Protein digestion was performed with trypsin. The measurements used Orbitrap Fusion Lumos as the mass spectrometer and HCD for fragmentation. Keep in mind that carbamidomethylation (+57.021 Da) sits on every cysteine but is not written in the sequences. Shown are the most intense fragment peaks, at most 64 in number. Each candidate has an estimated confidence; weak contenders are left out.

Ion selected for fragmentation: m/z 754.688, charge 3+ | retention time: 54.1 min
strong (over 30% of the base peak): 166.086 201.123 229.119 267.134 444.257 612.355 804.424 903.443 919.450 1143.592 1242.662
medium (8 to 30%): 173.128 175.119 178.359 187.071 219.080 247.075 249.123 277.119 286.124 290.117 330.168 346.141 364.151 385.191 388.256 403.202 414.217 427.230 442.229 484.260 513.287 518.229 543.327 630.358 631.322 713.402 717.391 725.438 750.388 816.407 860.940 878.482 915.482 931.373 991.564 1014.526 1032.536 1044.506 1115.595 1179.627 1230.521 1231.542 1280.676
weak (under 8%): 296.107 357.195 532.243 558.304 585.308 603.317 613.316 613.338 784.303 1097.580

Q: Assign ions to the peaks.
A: 175.119 (y1+) | 444.257 (y4+) | 543.327 (y5+) | 630.358 (y6+) | 717.391 (y7+) | 804.424 (y8+) | 919.450 (y9+) | 1032.536 (y10+) | 247.075 (b2+) | 784.303 (b6+) | 931.373 (b7+) | 1230.521 (b10+) | 427.230 (y4-NH3+) | 613.338 (y6-NH3+) | 1014.526 (y10-H2O+) | 219.080 (a2+)

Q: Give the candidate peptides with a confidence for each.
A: DMMDKYFIGEIDSSSVPATR (prob. 0.99)

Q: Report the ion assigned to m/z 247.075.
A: Identity of m/z 247.075: b2+ - the first 2 residues (DM), charge 1+.